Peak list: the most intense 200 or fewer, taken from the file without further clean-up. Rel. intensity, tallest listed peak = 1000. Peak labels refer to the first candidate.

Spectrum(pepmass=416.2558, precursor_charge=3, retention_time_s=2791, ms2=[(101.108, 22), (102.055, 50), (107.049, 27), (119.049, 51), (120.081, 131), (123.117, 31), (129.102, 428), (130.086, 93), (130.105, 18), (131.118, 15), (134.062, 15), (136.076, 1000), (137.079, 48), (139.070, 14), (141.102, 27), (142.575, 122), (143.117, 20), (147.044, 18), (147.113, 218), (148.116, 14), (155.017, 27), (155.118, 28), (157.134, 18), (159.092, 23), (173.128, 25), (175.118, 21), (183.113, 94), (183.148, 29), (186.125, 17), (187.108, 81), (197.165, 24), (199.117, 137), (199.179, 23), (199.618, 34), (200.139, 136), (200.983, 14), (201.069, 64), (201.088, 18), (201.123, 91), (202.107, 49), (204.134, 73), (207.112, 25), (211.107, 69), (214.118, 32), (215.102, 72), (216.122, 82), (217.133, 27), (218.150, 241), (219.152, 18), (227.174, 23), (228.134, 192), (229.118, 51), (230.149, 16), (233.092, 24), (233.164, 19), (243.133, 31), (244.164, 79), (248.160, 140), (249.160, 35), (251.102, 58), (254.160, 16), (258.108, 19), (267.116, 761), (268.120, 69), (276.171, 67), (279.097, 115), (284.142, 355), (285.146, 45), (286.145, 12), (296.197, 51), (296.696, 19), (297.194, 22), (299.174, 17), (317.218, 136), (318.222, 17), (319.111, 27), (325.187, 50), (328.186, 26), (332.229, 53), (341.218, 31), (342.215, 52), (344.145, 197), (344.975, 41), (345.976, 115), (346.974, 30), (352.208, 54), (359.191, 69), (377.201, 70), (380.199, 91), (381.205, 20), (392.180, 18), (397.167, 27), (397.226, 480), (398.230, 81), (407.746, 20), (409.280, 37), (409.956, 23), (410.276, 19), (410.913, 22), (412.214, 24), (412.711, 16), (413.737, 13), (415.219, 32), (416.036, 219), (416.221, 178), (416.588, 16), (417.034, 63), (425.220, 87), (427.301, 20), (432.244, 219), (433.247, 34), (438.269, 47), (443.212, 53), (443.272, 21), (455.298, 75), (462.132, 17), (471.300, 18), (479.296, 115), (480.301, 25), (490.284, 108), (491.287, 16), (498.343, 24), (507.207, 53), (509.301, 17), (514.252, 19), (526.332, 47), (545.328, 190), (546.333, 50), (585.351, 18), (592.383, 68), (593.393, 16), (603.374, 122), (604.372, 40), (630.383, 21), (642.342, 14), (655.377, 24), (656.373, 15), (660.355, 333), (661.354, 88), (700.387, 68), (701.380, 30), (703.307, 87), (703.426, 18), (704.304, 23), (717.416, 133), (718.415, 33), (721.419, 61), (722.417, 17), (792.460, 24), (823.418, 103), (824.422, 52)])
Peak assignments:
129.102	y1-H2O
147.113	y1
120.081	F immonium
479.296	y4
130.086	y1-NH3
187.108	y2-NH3
455.298	b4
204.134	y2
592.383	y5
721.419	y6
352.208	y6-H2O++
332.229	y3
342.215	b3
102.055	E immonium
325.187	b3-NH3
526.332	b5
438.269	b4-NH3
480.301	y4 M+1
792.460	y7
655.377	b6
498.343	a5
101.108	a1
427.301	a4
130.105	y1-H2O M+1
722.417	y6 M+1
186.125	y2-H2O
148.116	y1 M+1
ID: KVNLAELFKGK 0.90
Elemental formula: C58H99N15O15
Bonds covered: 8 of 10
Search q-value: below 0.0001
Protein: Peroxiredoxin-5, mitochondrial (Prdx5, P99029)
Precursor neutral mass: 1245.746 Da
Residues whose order the peaks leave open: K1-N3

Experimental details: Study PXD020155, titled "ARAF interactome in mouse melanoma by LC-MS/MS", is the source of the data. The sample was prepared from Mus musculus. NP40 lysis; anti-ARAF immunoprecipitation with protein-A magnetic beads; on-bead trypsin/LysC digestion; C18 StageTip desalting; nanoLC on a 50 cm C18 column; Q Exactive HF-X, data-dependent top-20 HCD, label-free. The sample: strain: NRAS-mutated mouse melanoma cells; material: cultured melanoma cells; medium: HAM F-12 with 10% fetal bovine serum; extract: anti-ARAF immunoprecipitation, on-bead tryptic digest. The proteins were cleaved with trypsin. Fragmentation was carried out by HCD, with Q Exactive HF-X as the instrument.